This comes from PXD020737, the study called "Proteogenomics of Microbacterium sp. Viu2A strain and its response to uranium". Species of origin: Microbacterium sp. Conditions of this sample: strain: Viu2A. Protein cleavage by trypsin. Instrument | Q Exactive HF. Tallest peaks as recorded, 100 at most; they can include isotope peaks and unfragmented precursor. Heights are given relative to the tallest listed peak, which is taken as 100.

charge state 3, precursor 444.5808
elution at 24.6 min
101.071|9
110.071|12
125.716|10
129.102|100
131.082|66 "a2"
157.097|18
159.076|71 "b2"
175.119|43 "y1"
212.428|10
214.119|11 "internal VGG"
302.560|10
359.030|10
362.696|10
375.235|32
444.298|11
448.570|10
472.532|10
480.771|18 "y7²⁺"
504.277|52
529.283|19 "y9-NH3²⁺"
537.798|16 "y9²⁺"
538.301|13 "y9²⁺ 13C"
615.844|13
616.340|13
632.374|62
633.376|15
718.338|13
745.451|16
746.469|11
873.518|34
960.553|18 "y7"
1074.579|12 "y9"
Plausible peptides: {"GTVGGRSRTWVR": 0.90}
Modifications: none
Chemical formula: C56H94N22O16
Calculated mass: 1330.7218 Da
Mass error: -0.9 ppm
Matched intensity: 37%
Bonds covered: 4 of 11
Order not shown by the fragments: G1-T2, R6-V11